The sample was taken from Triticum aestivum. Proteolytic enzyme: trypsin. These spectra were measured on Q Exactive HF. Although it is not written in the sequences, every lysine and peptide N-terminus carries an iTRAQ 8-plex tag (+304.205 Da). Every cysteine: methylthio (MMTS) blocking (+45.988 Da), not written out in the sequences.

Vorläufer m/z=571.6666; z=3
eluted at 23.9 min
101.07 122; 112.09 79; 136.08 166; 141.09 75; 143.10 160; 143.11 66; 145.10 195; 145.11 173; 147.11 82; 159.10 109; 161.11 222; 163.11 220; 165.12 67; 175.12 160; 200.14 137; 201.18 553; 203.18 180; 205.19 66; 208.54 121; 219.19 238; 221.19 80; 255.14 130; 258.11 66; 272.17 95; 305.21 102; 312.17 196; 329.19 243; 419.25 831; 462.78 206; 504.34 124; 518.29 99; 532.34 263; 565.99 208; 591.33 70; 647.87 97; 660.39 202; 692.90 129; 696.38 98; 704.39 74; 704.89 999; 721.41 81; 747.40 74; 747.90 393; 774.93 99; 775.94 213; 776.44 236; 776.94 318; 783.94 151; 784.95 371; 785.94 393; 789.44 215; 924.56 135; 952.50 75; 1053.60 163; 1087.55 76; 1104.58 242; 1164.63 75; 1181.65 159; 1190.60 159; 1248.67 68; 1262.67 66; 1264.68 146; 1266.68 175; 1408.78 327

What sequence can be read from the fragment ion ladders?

The neutral mass is 1711.978 Da for the 3+ precursor at m/z 571.6666.

y series, read from the C-terminus, starting from water plus a proton (19.018):
y1 175.12: +156.10 = R
y2 272.17: +97.05 = P
y3 329.19: +57.02 = G
y5 924.56: +595.37 = a gap (could be K(+304.21) + Y, in either order)
y6 1053.60: +129.04 = E
y7 1181.65: +128.05 = Q
MH+ minus the last y ion: 531.34 = a gap (could be A + R, or L/I + N, or Q + V, after taking off the terminal +304.21, in either order)

The b ladder begins at 1.007 (a proton) and is read from the N-terminus:
b1 419.25: +418.24 = N with the terminal +304.21
b2 532.34: +113.09 = L/I
b3 660.39: +128.05 = Q
b4 789.44: +129.05 = E
b5 952.50: +163.06 = Y

b 952.50 plus y 329.19 differs from the neutral mass plus two protons by 432.30 = K(+304.21)

Matched peptide: NIQEYKGPR. Calculated mass: 1711.983 Da. The steps do not tell L from I, so the letters chosen there are not shown by the ladders.

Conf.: firm
Fragment annotation: {"419.25": "b1+", "532.34": "b2+", "329.19": "y3+", "789.44": "b4+", "565.99": "precursor-NH3+++", "462.78": "y5++", "660.39": "b3+", "312.17": "y3-NH3+", "136.08": "Y immonium", "1053.60": "y6+", "175.12": "y1+", "1181.65": "y7+", "924.56": "y5+", "255.14": "y2-NH3+", "692.90": "b6++", "504.34": "a2+", "101.07": "Q immonium", "305.21": "whole tag", "647.87": "y8++", "272.17": "y2+", "721.41": "b7++", "112.09": "R-NH3 immonium", "1164.63": "y7-NH3+", "952.50": "b5+", "591.33": "y7++"}